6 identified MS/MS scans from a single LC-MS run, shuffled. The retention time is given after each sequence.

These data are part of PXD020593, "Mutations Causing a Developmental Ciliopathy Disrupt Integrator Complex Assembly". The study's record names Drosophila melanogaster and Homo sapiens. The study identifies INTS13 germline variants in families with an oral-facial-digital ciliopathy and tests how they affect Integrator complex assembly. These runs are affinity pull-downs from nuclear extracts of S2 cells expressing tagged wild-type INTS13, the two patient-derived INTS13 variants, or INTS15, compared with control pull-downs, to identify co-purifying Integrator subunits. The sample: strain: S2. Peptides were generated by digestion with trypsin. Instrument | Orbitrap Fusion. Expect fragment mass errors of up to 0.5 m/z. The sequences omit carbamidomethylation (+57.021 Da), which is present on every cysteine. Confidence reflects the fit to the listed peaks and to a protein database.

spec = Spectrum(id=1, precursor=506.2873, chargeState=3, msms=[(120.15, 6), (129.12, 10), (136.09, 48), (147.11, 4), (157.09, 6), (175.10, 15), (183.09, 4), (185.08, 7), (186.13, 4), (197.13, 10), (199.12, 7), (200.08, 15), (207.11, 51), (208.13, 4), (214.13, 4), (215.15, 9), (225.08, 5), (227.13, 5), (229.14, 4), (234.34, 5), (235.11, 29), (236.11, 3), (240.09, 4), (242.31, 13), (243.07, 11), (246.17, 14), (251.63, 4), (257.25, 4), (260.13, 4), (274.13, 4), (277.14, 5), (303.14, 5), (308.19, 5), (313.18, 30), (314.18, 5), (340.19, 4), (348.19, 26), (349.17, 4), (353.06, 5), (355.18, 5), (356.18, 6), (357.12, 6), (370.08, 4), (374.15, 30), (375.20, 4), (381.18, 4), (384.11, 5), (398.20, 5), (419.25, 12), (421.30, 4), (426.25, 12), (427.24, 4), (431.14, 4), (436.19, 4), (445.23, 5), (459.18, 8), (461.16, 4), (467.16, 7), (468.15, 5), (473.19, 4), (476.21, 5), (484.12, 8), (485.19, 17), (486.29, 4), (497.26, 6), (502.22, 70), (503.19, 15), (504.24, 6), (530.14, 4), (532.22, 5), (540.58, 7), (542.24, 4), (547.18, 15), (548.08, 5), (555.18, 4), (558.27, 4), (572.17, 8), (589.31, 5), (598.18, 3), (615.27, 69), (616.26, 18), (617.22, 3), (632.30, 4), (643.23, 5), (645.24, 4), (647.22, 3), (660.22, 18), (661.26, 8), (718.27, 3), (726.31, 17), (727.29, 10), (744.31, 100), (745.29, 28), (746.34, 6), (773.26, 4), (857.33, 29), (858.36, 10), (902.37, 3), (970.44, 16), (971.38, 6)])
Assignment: AYLAQLIEIQQAR
Estimated probability: 99%
Competing matches: none
Assignments: 744.31 y6; 502.22 y4; 615.27 y5; 207.11 a2; 136.09 imm Y; 374.15 y3; 235.11 b2; 857.33 y7; 745.29 y6 isotope; 348.19 b3; 660.22 b6; 616.26 y5 isotope; 726.31 y6-H2O; 485.19 y4-NH3; 970.44 y8; 547.18 b5; 503.19 y4 isotope; 175.10 y1; 246.17 y2; 419.25 b4; 727.29 y6-H2O isotope; 858.36 y7 isotope; 572.17 b10++; 661.26 b6 isotope; 971.38 y8 isotope; 548.08 b5 isotope; 486.29 y4-NH3 isotope; 773.26 b7; 375.20 y3 isotope; 902.37 b8
Recorded at 27.9 min

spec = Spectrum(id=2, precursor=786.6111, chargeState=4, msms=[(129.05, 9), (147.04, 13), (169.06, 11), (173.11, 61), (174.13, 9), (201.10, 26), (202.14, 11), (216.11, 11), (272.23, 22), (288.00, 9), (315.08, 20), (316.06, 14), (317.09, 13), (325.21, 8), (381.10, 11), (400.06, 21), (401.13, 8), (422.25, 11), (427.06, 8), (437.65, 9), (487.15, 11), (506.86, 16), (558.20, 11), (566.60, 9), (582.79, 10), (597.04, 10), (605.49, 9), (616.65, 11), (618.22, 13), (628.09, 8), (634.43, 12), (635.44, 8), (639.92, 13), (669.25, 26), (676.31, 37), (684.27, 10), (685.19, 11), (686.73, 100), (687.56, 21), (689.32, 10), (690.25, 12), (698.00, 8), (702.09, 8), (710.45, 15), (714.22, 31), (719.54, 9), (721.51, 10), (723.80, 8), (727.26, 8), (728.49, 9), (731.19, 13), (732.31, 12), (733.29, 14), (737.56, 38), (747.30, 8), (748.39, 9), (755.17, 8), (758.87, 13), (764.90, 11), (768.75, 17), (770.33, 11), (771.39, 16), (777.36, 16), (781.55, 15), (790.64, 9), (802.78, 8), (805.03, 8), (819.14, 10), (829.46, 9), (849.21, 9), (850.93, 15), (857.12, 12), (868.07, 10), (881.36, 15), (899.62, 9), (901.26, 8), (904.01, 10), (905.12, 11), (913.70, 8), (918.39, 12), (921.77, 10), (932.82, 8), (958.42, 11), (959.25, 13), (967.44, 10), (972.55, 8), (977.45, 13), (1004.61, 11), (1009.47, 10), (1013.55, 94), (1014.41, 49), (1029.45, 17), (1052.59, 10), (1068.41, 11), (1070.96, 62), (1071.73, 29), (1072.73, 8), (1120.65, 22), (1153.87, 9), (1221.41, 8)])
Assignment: TVAESSNSQVDPSNASPHNAPATEQHGDPAK
Estimated probability: 99%
Competing matches: none
Assignments: 1013.55 y20++; 1070.96 y21++; 173.11 a2; 676.31 y20+++; 714.22 y21+++; 1120.65 y22++; 272.23 b3; 315.08 y3; 881.36 y8; 147.04 y1; 487.15 y5; 905.12 b18++; 689.32 b7; 129.05 y1-H2O; 1221.41 y12
Recorded at 12.1 min

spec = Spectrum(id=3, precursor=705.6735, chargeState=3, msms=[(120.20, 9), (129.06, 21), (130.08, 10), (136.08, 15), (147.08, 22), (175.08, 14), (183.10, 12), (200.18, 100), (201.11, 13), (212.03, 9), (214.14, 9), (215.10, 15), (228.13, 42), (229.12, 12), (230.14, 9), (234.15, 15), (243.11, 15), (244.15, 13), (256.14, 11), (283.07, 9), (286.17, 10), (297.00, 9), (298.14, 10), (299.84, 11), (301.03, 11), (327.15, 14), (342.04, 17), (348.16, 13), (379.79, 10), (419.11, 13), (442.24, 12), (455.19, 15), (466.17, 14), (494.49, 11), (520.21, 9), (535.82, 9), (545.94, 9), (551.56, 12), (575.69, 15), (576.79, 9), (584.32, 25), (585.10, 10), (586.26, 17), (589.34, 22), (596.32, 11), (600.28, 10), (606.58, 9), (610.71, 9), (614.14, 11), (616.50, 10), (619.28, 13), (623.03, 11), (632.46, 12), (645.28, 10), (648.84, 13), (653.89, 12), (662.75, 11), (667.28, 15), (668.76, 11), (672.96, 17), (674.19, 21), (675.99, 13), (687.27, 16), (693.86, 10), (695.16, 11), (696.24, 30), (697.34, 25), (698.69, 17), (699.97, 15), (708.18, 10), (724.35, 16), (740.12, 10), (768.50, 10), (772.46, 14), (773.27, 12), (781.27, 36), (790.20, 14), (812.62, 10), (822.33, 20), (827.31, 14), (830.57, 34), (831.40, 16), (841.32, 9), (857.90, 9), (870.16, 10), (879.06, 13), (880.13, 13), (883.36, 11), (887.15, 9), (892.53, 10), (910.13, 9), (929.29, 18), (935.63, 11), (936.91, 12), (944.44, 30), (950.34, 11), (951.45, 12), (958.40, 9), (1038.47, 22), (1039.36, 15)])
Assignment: NINLVNNSSNSHDSSLANSK
Estimated probability: 99%
Competing matches: none
Assignments: 200.18 a2; 228.13 b2; 781.27 y15++; 830.57 y16++; 944.44 y18++; 696.24 b13-H2O++; 147.08 y1; 342.04 b3; 724.35 y14++; 455.19 b4; 667.28 y13++; 234.15 y2; 619.28 y6; 348.16 y3; 419.11 y4; 535.82 b10++; 958.40 y9
Recorded at 14.6 min

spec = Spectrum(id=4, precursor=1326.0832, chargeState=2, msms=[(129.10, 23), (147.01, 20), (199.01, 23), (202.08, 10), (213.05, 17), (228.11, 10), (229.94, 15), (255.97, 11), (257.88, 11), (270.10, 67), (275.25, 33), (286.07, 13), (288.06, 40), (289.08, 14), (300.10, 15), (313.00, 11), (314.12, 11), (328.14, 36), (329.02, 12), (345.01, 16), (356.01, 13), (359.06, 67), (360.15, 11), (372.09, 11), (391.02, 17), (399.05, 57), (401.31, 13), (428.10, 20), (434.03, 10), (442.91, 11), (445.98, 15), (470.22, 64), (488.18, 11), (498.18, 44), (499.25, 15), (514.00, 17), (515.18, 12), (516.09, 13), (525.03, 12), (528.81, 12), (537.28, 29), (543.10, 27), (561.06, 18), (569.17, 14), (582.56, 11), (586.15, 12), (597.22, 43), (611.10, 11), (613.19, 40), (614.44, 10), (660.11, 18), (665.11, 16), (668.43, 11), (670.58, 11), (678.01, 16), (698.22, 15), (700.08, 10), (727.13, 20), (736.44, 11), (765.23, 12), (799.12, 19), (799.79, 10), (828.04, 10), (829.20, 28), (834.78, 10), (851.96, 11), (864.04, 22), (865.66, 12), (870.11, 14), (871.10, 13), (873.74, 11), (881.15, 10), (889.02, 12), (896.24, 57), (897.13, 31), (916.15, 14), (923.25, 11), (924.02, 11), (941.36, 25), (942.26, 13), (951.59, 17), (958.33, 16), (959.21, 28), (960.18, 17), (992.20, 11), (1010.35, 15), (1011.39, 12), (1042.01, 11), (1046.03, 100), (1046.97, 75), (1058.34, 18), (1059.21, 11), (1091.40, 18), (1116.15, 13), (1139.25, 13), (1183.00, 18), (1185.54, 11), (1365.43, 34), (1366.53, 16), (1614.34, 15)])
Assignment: DTAASDPDDAVVEPEENPFDFDKK
Estimated probability: 99%
Competing matches: none
Assignments: 1046.03 y18++; 270.10 b3-H2O; 359.06 b4; 896.24 y7; 288.06 b3; 1365.43 y11; 275.25 y2; 897.13 y7 isotope; 537.28 y4; 959.21 b10; 543.10 b6-H2O; 941.36 b10-H2O; 199.01 b2-H2O; 129.10 y1-H2O; 147.01 y1; 428.10 b5-H2O; 799.12 y6; 561.06 b6; 1058.34 b11; 960.18 b10 isotope; 1366.53 y11 isotope; 1010.35 y8; 445.98 b5; 870.11 b9-H2O; 942.26 b10-H2O isotope; 1139.25 y9 or b12-H2O; 1011.39 y8 isotope; 360.15 b4 isotope; 1059.21 b11 isotope; 372.09 y3-H2O
Recorded at 26.6 min

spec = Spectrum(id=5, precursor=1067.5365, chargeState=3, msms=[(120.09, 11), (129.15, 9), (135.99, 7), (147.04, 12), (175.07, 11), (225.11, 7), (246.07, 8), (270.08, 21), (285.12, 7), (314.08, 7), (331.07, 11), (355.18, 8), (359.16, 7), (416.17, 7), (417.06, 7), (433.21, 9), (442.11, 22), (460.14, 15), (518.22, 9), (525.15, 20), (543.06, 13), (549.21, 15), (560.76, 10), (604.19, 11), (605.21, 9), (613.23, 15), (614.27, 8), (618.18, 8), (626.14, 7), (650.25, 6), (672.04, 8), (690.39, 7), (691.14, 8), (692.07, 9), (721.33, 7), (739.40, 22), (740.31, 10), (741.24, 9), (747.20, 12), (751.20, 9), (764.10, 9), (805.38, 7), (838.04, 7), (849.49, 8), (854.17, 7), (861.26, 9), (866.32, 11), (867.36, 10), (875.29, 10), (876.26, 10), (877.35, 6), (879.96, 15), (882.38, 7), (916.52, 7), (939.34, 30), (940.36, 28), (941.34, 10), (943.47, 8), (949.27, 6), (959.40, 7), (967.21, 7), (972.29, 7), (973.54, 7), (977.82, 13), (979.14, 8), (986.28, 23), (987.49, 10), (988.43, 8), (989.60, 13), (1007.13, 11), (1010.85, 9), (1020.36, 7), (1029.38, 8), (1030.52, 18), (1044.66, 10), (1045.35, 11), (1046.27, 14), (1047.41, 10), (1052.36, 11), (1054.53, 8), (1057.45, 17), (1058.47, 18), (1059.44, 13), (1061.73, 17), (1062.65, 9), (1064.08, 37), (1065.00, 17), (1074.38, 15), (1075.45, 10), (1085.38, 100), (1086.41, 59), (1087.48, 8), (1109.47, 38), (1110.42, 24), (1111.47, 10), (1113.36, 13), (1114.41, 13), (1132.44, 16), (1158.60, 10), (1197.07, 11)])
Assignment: SNTLADRDIVPSEQTFGFLGLGMM(+15.99)GSTIVK
Estimated probability: 85%
Competing matches: SNTLADRDIVPSEQTFGFLGLGM(+15.99)MGSTIVK (confidence 15%)
Too few site-determining ions to place the modification firmly.
Assignments, assuming the first: 1085.38 b10; 1086.41 b10 isotope; 1109.47 y11; 939.34 y9; 1110.42 y11 isotope; 986.28 b9; 442.11 y4-H2O or y8++; 1058.47 y20++; 1061.73 prec-H2O+++; 1057.45 a10; 460.14 y4; 147.04 y1; 604.19 y6; 1052.36 y10; 751.20 y7; 246.07 y2; 916.52 b17++; 838.04 y16++; 805.38 b15-H2O++; 882.38 y8; 416.17 b4; 359.16 y3
Recorded at 33.0 min

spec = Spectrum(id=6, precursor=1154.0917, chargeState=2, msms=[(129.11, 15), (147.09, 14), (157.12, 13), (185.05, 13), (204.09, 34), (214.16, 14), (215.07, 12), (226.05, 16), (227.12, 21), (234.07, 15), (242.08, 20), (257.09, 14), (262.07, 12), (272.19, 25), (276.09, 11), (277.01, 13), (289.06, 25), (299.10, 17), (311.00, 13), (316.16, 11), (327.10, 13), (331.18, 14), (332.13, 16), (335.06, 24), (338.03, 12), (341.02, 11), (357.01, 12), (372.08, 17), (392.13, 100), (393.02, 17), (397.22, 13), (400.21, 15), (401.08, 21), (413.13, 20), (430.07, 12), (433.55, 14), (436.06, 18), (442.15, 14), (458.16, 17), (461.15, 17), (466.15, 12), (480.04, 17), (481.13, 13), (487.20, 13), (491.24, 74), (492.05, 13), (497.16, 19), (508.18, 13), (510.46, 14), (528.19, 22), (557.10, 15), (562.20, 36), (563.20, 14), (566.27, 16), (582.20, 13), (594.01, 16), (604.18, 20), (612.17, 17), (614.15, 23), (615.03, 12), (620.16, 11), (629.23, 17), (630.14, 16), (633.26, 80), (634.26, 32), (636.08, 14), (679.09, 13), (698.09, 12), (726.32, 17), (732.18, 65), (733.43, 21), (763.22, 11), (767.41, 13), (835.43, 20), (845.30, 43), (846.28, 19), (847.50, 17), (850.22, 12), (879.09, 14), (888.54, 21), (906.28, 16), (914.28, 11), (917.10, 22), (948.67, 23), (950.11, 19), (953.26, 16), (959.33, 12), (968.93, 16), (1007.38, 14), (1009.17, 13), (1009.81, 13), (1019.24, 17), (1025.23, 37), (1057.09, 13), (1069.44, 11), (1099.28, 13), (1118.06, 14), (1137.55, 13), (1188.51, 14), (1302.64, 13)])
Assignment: TGIQQTSSMADTQLLVAAVGMGK
Estimated probability: 99%
Competing matches: none
Assignments: 392.13 y4; 633.26 y7; 491.24 y5; 732.18 y8; 845.30 y9; 562.20 y6; 204.09 y2; 634.26 y7 isotope; 272.19 b3; 335.06 y3; 528.19 b5; 846.28 y9 isotope; 629.23 b6; 612.17 b6-NH3; 393.02 y4 isotope; 400.21 b4; 563.20 y6 isotope; 147.09 y1; 1302.64 y13; 492.05 y5 isotope
Recorded at 31.5 min